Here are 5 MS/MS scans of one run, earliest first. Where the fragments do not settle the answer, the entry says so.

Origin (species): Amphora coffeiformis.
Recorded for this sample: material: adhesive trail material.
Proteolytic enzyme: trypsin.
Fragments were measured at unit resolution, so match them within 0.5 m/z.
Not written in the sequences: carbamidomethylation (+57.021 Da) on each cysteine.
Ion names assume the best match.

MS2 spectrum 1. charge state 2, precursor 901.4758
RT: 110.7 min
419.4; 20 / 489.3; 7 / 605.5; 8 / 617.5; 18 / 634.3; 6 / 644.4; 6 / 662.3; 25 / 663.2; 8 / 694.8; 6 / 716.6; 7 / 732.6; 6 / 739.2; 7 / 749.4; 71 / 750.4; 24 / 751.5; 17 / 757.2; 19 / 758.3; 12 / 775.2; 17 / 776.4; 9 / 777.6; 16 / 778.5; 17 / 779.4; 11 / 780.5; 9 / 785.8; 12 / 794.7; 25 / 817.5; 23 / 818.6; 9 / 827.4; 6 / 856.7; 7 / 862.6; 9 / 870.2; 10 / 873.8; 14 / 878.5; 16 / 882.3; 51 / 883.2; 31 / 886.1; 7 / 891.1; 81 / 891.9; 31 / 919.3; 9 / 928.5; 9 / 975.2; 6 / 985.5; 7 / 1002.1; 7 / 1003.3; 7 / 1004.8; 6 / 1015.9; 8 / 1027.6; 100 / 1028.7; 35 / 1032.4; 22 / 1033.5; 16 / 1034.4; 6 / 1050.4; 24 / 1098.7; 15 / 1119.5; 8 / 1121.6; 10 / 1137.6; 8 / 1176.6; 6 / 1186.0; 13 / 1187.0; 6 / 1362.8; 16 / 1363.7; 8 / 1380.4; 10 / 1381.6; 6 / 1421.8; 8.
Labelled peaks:
489.3 y5+
716.6 y7+
817.5 y8+
1027.6 y10+
1098.7 y11+
794.7 y15++
775.2 b7+
985.5 b9+
757.2 b7-H2O+
617.5 y6+ or b5+
758.3 b7-H2O+ isotope
818.6 y8+ isotope
1028.7 y10+ isotope
Best hit: TIWDTSAPITVQGGSLR - 99%
Chemical formula: C79H128N22O26
Monoisotopic mass: 1800.9370 Da
Measured neutral mass: 1800.937 Da

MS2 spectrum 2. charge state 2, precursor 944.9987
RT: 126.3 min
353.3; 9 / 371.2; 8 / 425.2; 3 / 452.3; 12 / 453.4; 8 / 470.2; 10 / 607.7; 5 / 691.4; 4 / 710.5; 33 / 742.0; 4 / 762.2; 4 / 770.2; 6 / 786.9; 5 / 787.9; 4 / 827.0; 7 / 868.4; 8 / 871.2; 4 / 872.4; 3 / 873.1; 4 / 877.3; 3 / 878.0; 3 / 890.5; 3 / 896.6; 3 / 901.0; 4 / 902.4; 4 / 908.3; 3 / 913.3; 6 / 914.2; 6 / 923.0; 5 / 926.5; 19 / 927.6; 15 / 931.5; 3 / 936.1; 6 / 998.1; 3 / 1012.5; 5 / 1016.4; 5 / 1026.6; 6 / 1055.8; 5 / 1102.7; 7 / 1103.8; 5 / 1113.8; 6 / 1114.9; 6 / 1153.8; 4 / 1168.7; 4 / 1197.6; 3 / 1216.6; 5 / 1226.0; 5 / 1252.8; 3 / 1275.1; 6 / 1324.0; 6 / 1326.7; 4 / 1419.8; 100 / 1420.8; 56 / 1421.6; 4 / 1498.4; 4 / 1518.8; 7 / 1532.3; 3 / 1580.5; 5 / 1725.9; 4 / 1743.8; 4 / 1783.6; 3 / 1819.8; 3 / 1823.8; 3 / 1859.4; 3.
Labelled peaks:
1102.7 y10+
1419.8 y13+
710.5 y13++
1518.8 y14+
371.2 b3+
470.2 b4+
353.3 b3-H2O+
452.3 b4-H2O+
1326.7 b12-H2O+
1725.9 b16-NH3+
936.1 parent-H2O++
1103.8 y10+ isotope
1420.8 y13+ isotope
Best hit: QEIVPGYSLLEDGEVLK - 90%
Chemical formula: C85H137N19O29
Monoisotopic mass: 1887.9830 Da
Measured neutral mass: 1887.983 Da

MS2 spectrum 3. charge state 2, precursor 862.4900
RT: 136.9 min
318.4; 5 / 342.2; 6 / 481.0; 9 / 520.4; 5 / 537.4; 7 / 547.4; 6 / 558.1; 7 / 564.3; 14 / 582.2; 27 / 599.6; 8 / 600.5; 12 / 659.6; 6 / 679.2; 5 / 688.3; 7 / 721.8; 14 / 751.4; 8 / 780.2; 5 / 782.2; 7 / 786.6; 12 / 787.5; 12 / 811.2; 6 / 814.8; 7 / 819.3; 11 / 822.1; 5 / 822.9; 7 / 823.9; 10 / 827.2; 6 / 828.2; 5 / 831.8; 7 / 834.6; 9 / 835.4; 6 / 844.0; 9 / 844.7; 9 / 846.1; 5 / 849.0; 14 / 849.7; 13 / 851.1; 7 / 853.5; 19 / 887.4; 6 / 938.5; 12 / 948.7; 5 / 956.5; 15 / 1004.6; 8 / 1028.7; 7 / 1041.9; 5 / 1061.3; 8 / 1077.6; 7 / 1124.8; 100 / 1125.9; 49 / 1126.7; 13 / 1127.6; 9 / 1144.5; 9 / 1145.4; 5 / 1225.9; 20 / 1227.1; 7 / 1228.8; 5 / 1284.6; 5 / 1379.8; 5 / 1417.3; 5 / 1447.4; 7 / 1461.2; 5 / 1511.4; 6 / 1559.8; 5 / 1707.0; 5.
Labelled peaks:
600.5 y5+
786.6 y7+
956.5 y9+
1124.8 y11+
1225.9 y12+
938.5 b9+
721.8 y14-H2O++
582.2 b5-H2O+
751.4 b7-NH3+
849.7 b8-H2O+
853.5 parent-H2O++
1125.9 y11+ isotope
Best hit: TYSFTPAVASVQVLLK - 90%
Chemical formula: C81H130N18O23
Monoisotopic mass: 1722.9556 Da
Measured neutral mass: 1722.965 Da

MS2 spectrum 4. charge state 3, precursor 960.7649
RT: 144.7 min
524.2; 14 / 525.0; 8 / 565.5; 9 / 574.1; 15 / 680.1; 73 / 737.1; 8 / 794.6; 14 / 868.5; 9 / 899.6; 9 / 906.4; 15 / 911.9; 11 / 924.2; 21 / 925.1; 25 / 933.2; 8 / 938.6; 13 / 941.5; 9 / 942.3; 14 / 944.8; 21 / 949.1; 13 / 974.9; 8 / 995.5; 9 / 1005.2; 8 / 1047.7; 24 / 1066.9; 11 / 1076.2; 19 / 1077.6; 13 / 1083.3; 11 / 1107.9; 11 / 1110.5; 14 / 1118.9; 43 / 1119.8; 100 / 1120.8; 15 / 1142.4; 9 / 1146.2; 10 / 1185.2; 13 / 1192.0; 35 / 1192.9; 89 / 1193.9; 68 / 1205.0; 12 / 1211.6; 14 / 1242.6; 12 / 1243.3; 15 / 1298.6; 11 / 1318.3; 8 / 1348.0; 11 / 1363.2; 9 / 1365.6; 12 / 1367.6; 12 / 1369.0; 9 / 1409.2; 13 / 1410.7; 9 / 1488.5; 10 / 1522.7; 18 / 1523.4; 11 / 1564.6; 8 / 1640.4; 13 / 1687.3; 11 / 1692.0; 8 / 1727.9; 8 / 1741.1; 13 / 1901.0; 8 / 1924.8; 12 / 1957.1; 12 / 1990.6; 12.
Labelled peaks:
1047.7 y10+
574.1 y11++
680.1 y13++
995.5 y18++
1118.9 y20++
1192.9 y21++
1522.7 b12+
1211.6 b20++
1367.6 b24++
Best hit: YSFVFSCDCENIPDVPDKFTGGPTK - 90%
Chemical formula: C128H186N30O42S2
Monoisotopic mass: 2879.2782 Da
Measured neutral mass: 2879.273 Da

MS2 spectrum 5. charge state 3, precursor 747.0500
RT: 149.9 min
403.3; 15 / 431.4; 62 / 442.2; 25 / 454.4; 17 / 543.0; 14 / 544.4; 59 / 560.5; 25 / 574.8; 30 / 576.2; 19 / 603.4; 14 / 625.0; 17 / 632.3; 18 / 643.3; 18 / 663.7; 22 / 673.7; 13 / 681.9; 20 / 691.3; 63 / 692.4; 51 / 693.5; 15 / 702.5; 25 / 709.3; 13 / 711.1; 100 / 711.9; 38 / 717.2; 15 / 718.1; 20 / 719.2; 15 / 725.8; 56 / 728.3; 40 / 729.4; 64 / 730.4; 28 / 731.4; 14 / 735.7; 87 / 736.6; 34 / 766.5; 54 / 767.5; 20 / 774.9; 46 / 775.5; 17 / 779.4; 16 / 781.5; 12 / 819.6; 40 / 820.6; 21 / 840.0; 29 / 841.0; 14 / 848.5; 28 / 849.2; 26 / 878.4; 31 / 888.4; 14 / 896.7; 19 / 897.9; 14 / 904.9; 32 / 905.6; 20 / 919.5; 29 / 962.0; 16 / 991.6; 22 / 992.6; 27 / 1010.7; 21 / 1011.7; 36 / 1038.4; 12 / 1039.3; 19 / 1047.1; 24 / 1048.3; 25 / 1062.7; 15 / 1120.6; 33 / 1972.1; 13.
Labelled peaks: nothing assigned
Best hit: unknown
Measured neutral mass: 2238.128 Da